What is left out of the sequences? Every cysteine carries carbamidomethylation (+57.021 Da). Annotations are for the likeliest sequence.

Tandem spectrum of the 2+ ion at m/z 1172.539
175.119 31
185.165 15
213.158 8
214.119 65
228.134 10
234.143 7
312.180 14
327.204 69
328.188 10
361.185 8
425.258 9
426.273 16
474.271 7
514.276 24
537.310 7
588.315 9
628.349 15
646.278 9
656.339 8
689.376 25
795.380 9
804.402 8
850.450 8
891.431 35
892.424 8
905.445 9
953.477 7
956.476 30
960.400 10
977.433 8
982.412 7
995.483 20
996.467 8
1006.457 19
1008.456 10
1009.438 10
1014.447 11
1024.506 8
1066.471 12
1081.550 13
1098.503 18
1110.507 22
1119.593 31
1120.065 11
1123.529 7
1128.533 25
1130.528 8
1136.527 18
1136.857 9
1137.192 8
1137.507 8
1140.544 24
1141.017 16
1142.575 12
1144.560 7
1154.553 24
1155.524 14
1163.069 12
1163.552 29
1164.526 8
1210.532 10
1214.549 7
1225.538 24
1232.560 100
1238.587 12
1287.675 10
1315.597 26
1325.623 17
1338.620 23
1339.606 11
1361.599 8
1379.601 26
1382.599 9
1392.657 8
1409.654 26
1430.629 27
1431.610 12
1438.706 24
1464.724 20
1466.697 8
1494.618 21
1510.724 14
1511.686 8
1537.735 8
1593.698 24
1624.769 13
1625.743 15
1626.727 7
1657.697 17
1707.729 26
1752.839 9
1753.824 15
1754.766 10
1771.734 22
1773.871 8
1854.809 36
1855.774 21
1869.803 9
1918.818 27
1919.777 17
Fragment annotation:
175.119 → y1
312.180 → y2
425.258 → y3
689.376 → y5
804.402 → y6
891.431 → y7
1006.457 → y8
1232.560 → y10
1379.601 → y11
1494.618 → y12
1657.697 → y13
1771.734 → y14
1918.818 → y15
1009.438 → y16²⁺
214.119 → b2
327.204 → b3
426.273 → b4
850.450 → b7
1338.620 → b11
1919.777 → b16
1214.549 → y10-H2O
1315.597 → y11-CH4SO
1361.599 → y11-H2O
1430.629 → y12-CH4SO
1593.698 → y13-CH4SO
1707.729 → y14-CH4SO
1854.809 → y15-CH4SO
977.433 → y16-CH4SO²⁺
1140.544 → prec-CH4SO²⁺
361.185 → int. VFN
474.271 → int. NIVF
Proposed peptide: VNIVFNYDM[Oxidation]PEDSDTYLHR - 99%
Formula: C103H150N26O35S
Calculated monoisotopic mass: 2343.0478 Da
Backbone bonds with an ion: 15 of 18
Source protein: ATP-dependent RNA helicase DDX39A (DDX39A, O00148)
Location: 355-373
Neutral mass: 2343.063 Da

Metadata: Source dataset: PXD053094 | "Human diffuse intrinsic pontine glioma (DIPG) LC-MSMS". The biological material was derived from Homo sapiens. Peptides were produced with trypsin as the protease. Instrument and fragmentation method: Q Exactive HF, HCD.